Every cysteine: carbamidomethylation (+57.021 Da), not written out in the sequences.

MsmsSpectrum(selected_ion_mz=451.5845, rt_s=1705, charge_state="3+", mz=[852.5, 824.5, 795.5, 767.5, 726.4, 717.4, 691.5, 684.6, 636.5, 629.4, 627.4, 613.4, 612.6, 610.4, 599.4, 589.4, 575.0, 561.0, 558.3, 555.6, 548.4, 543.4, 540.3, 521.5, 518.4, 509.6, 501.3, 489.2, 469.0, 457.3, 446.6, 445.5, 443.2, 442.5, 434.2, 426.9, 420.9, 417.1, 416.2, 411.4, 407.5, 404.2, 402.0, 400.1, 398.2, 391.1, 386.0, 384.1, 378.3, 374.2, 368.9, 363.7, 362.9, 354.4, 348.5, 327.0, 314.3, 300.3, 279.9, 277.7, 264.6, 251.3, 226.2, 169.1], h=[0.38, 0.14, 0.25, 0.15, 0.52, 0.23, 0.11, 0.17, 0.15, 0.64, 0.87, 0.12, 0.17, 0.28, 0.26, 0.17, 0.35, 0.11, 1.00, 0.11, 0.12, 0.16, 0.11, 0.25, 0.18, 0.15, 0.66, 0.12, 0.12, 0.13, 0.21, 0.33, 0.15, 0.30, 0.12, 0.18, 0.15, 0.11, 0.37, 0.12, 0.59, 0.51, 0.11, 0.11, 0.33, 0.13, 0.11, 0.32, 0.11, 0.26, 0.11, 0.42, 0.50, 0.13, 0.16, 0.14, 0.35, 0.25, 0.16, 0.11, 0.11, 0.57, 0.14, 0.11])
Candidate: KGRDVAPAGPGATR
ID confidence: near certain
Other contenders: none
Modifications: none
Molecular formula: C56H97N21O18
Monoisotopic mass: 1351.7320 Da
Error: -0.3 ppm
Intensity explained: 49%
Bonds covered: 6 of 13
From protein: Pre-B-cell leukemia transcription factor-interacting protein 1 (PBXIP1, A0A6J0U484)
Residues: 149-162
Species: Pogona vitticeps
Peak labels:
- b2-NH3, 169.1
- y5^2, 251.3
- y6^2, 279.9
- a3 or b6^2, 314.3
- b7^2, 362.9
- b8^2, 398.2
- y4, 404.2
- b9^2, 426.9
- p-H2O^3, 445.5
- b4, 457.3
- y5, 501.3
- y6-H2O, 540.3
- y6, 558.3
- a6, 599.4
- b6, 627.4
- y7, 629.4
- y8, 726.4
- b8, 795.5
- b9, 852.5

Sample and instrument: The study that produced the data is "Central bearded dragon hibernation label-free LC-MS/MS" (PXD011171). The sample derives from Pogona vitticeps. Protease used: trypsin. Which instrument? Orbitrap Fusion Lumos. The fragment scans are low resolution (about ±0.5 m/z).